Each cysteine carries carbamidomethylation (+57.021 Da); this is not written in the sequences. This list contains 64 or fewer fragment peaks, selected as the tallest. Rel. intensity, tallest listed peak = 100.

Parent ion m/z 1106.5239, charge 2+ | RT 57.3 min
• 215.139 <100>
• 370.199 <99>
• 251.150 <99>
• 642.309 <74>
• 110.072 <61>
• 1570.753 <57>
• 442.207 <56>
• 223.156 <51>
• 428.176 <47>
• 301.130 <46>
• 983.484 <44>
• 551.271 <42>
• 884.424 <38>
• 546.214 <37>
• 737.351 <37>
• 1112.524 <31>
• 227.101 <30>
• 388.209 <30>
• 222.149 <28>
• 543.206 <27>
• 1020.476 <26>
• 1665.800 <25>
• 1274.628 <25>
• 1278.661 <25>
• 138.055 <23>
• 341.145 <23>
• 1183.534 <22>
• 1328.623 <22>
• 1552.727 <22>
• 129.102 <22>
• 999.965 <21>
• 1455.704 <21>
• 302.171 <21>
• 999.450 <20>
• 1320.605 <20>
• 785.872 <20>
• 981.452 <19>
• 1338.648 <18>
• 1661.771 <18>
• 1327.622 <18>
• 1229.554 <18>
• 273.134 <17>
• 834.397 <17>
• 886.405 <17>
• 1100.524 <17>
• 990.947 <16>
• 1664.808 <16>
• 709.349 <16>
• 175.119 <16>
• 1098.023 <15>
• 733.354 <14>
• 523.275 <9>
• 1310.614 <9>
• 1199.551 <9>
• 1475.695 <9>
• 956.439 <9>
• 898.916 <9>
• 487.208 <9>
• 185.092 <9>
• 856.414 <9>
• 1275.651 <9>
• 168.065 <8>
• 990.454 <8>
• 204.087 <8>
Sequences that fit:
#1 HLHYWFVESQKDPENSPV, probability 0.99
Modifications: none
Monoisotopic mass: 2211.0385 Da
Explained intensity: 73%
Protein: Lysosomal protective protein (CTSA, P10619)
Position in protein: 61-78
Taxon: Homo sapiens
Residues whose order the peaks leave open: H1-L2, P17-V18
Annotation: 215.139 (y2 +PV) | 302.171 (y3 +S) | 642.309 (y6 +PEN) | 1100.524 (y10) | 1229.554 (y11 +E) | 1328.623 (y12 +V) | 1475.695 (y13 +F) | 1661.771 (y14 +W) | 981.452 (y16^2 +HY) | 251.150 (b2 +HL) | 388.209 (b3 +H) | 551.271 (b4 +Y) | 737.351 (b5 +W) | 884.424 (b6 +F) | 983.484 (b7 +V) | 1112.524 (b8 +E) | 1199.551 (b9 +S) | 1327.622 (b10 +Q) | 1455.704 (b11 +K) | 1570.753 (b12 +D) | 785.872 (b12^2) | 834.397 (b13^2 +P) | 898.916 (b14^2 +E) | 999.450 (b16^2 +NS) | 370.199 (b3-H2O) | 1310.614 (b10-NH3) | 1552.727 (b12-H2O) | 990.454 (b16-H2O^2) | 990.947 (b16-NH3^2) | 223.156 (a2) | 523.275 (a4) | 709.349 (a5) | 1098.023 (p-NH3^2) | 185.092 (int. SP) | 227.101 (int. PE) | 273.134 (int. HY-CO) | 301.130 (int. HY) | 341.145 (int. PEN) | 428.176 (int. PENS) | 487.208 (int. HYW) | 110.072 (immonium H)

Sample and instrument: Sample: Homo sapiens. Experimental condition: material: liver tissue; method: LC-MS/MS, Q Exactive HF. The data were collected using HCD fragmentation.